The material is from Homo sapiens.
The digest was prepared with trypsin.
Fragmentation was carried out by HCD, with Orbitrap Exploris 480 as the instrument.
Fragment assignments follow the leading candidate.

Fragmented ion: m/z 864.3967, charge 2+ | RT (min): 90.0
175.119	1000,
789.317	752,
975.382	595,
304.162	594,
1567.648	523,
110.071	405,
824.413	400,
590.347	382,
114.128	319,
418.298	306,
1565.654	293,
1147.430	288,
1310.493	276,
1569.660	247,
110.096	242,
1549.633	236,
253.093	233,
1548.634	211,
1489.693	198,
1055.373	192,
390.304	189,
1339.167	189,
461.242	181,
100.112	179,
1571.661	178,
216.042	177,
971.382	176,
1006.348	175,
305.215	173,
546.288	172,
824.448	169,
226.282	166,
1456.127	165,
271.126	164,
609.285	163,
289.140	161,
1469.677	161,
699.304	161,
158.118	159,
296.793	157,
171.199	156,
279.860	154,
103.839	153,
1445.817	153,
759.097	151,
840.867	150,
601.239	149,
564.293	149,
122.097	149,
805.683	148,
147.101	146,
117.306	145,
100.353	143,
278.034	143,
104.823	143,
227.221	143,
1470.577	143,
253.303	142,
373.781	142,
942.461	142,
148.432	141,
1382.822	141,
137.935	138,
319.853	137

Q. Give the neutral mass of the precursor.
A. From (m/z − 1.00728) × 2 we get 1726.779 Da.

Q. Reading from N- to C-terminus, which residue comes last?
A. Arginine, i.e. R.

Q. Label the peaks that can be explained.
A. {"175.119": "y1 +R", "304.162": "y2 +E", "546.288": "y4 +LE", "789.317": "y5 +Y[Phospho]", "975.382": "y7 +AD", "1147.430": "y9 +GD", "1310.493": "y10 +Y", "418.298": "b1 +[TMTpro]-L", "824.448": "b5", "390.304": "a1", "216.042": "imm. Y(ph)", "305.215": "whole tag"}

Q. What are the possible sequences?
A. [TMTpro]-LYGDADY[Phospho]LEER (prob. 99%)

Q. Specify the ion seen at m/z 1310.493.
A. The ion observed at m/z 1310.493 is y10. It represents the last 10 residues (YGDADYLEER), charge 1+.